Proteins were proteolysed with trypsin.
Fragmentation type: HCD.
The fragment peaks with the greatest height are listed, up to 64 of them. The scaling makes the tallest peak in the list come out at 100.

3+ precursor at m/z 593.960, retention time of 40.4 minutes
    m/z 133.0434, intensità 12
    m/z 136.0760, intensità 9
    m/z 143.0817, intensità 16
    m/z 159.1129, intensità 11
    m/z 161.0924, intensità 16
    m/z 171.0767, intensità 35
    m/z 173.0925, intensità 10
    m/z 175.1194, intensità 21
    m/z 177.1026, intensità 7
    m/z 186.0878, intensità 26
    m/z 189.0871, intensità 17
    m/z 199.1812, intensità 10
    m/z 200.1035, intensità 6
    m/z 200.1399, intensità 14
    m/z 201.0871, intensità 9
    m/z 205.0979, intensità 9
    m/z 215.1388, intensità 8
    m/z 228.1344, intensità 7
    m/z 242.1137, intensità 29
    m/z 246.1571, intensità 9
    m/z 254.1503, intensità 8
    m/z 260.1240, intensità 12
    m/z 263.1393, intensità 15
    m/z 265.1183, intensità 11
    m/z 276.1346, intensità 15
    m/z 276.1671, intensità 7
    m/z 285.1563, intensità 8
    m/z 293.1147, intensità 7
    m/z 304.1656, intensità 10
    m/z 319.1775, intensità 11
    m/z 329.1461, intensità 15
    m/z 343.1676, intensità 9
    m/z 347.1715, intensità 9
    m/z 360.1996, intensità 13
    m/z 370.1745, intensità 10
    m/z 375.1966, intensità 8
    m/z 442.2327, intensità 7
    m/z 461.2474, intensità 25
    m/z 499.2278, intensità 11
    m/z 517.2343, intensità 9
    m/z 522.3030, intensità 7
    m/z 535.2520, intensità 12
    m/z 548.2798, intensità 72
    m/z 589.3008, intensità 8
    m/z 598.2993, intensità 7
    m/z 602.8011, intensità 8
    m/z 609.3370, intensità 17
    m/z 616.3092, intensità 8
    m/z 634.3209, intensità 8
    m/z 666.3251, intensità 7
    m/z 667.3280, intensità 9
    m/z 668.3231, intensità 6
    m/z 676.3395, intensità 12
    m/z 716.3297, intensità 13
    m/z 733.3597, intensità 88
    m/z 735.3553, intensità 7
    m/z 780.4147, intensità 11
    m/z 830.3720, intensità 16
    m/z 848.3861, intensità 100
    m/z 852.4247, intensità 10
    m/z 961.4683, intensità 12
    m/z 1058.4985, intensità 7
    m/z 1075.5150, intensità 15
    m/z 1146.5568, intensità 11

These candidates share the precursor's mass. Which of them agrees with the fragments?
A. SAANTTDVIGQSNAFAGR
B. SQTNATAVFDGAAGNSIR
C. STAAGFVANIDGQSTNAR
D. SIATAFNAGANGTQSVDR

C fits best. Matching b and y ions: 3 for A, 2 for B, 15 for C and 2 for D.

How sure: confident
Peaks accounted for:
ion	m/z
y1	175.1194
y2	246.1571
y3	360.1996
y4	461.2474
y5	548.2798
y6	676.3395
y7	733.3597
y8	848.3861
y9	961.4683
y10	1075.5150
y11	1146.5568
b2	189.0871
b3	260.1240
b6	535.2520
b7	634.3209
y7-NH3	716.3297
y8-H2O	830.3720
b2-H2O	171.0767
b3-H2O	242.1137
b5-H2O	370.1745
b7-H2O	616.3092
a2	161.0924
int. AA	143.0817
int. TA	173.0925
int. GF-CO	177.1026
int. AN	186.0878
int. AAG	200.1035
int. NI-CO	200.1399
int. GF	205.0979
int. NI	228.1344
int. AGF	276.1346
int. VAN	285.1563
int. GFV	304.1656
int. AAGF	347.1715